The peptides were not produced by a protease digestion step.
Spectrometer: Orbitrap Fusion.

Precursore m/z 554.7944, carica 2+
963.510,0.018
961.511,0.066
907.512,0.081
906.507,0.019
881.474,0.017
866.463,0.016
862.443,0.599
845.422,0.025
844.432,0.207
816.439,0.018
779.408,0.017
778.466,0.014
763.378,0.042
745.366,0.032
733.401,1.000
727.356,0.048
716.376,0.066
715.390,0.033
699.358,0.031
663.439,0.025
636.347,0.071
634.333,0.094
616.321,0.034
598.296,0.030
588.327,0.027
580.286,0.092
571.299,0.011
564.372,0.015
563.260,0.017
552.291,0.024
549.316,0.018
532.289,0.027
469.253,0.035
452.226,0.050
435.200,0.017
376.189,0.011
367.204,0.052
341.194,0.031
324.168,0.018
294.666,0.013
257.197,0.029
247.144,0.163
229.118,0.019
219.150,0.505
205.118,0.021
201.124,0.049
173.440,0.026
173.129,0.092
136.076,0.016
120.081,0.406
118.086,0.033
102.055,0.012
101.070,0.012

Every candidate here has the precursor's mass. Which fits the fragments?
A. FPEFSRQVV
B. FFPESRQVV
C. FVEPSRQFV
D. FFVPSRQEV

C. b and y ion matches: 2 for A, 2 for B, 11 for C and 3 for D.

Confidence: 99%
Annotated peaks: {"y6+": 733.40, "y7+": 862.44, "a2+": 219.15, "immonium F": 120.08, "b7+": 844.43, "b2+": 247.14, "y5+": 636.35, "b6+": 716.38, "y8+": 961.51, "y6++": 367.20, "VE-CO internal": 201.12, "PSRQ internal": 469.25, "PSRQF internal": 616.32, "y1+": 118.09, "y6-H2O+": 715.39, "PSR internal": 341.19, "y4-NH3+": 532.29, "y7-NH3+": 845.42, "VE internal": 229.12, "a7+": 816.44, "y4+": 549.32, "immonium E": 102.06, "immonium Q": 101.07, "b3+": 376.19}